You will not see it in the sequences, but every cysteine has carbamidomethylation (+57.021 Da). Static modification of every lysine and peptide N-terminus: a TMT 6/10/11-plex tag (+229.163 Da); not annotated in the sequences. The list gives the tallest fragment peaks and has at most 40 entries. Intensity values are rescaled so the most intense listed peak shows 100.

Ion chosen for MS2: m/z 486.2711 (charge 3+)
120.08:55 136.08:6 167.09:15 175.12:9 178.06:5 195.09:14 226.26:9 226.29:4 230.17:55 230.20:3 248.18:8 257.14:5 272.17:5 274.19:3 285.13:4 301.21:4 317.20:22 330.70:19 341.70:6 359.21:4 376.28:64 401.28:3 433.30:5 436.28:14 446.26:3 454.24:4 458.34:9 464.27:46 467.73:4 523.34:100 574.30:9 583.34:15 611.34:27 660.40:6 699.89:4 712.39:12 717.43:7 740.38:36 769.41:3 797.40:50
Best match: SFFEGHFK, 99%
Mods: only the fixed ones
Calculated mass: 1455.7916 Da
Share of listed intensity explained: 84%
Bond coverage: 7 of 7
From protein: Gem-associated protein 4 (GEMIN4, P57678)
Measured neutral mass: 1455.791 Da
Matched peaks: immonium F (120.08) | internal GH-CO (167.09) | internal GH (195.09) | tag ion (230.17) | internal HF-CO (257.14) | internal HF (285.13) | b1 (317.20) | y3++ (330.70) | y4++ (359.21) | y1 (376.28) | a2 (436.28) | b2-H2O (446.26) | b2 (464.27) | b6++ (467.73) | y2 (523.34) | a3 (583.34) | b3 (611.34) | y3 (660.40) | y4 (717.43) | b4 (740.38) | a5 (769.41) | b5 (797.40)

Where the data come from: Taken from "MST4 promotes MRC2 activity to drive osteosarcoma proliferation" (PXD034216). The sample was taken from Homo sapiens. Experimental condition: strain: SaOS-2; material: osteosarcoma cells; tmt mix: MST4 overexpression and empty vector control, three replicates each. The proteins were cleaved with trypsin. MS/MS on Orbitrap Fusion, fragmentation by HCD.